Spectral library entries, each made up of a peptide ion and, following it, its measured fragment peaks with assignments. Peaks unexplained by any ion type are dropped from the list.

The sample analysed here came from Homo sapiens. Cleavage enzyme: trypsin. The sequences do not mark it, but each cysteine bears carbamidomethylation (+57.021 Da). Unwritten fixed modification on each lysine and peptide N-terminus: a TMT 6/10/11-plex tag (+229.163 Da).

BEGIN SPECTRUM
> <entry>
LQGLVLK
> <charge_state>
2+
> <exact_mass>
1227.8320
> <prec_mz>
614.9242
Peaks
mz 186.088 abund 22 <internal QG>
mz 230.170 abund 999 <intact tag>
mz 270.182 abund 22 <internal GLV>
mz 299.172 abund 62 <internal QGL>
mz 315.259 abund 299 <a1>
mz 343.254 abund 356 <b1>
mz 359.250 abund 14 <y1-NH3>
mz 376.276 abund 375 <y1>
mz 398.242 abund 24 <internal QGLV>
mz 443.318 abund 58 <a2>
mz 471.312 abund 235 <b2>
mz 489.360 abund 364 <y2>
mz 500.342 abund 19 <a3>
mz 528.334 abund 211 <b3>
mz 588.429 abund 219 <y3>
mz 641.418 abund 341 <b4>
mz 701.514 abund 60 <y4>
mz 712.497 abund 46 <a5>
mz 740.487 abund 305 <b5>
mz 758.534 abund 240 <y5>
mz 853.572 abund 137 <b6>
mz 869.566 abund 84 <y6-NH3>
mz 886.593 abund 196 <y6>
END SPECTRUM
Chance of being right: 99%

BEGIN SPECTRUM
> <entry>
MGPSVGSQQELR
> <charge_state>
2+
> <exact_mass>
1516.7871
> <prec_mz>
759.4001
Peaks
mz 101.071 abund 63 <imm Q>
mz 158.092 abund 119 <y1-NH3>
mz 175.119 abund 446 <y1>
mz 230.170 abund 999 <intact tag>
mz 258.109 abund 35 <internal QE>
mz 271.176 abund 55 <y2-NH3>
mz 288.203 abund 430 <y2>
mz 333.215 abund 299 <a1>
mz 361.211 abund 381 <b1>
mz 418.231 abund 202 <b2>
mz 602.318 abund 204 <b4>
mz 673.392 abund 128 <a5>
mz 701.383 abund 168 <b5>
mz 817.422 abund 189 <y7>
mz 845.432 abund 136 <b7>
mz 916.481 abund 65 <y8>
mz 973.501 abund 62 <b8>
mz 1003.520 abund 35 <y9>
mz 1100.566 abund 202 <y10>
mz 1101.539 abund 47 <b9>
mz 1157.593 abund 450 <y11>
mz 1230.600 abund 133 <b10>
END SPECTRUM
Chance of being right: 99%

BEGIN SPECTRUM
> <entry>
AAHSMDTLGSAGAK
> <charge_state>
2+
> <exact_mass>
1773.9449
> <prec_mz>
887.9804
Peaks
mz 110.072 abund 75 <imm H>
mz 230.170 abund 999 <intact tag>
mz 301.207 abund 379 <b1>
mz 344.249 abund 144 <a2>
mz 372.244 abund 735 <b2>
mz 376.275 abund 481 <y1>
mz 447.314 abund 109 <y2>
mz 481.308 abund 167 <a3>
mz 504.333 abund 339 <y3>
mz 509.306 abund 510 <b3>
mz 575.375 abund 98 <y4>
mz 596.334 abund 350 <b4>
mz 662.400 abund 149 <y5>
mz 719.424 abund 429 <y6>
mz 842.401 abund 608 <b6>
mz 933.554 abund 279 <y8>
mz 943.457 abund 122 <b7>
mz 1056.542 abund 96 <b8>
mz 1179.627 abund 115 <y10>
mz 1266.665 abund 106 <y11>
END SPECTRUM
Chance of being right: 99%

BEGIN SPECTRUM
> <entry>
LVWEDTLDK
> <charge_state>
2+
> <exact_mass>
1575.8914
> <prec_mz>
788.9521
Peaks
mz 230.170 abund 999 <intact tag>
mz 315.258 abund 299 <a1>
mz 343.254 abund 463 <b1>
mz 376.278 abund 440 <y1>
mz 414.327 abund 90 <a2>
mz 442.323 abund 331 <b2>
mz 705.434 abund 223 <y4>
mz 872.476 abund 125 <b5>
mz 1135.579 abund 78 <y7>
mz 1201.638 abund 63 <b8>
END SPECTRUM
Chance of being right: 98%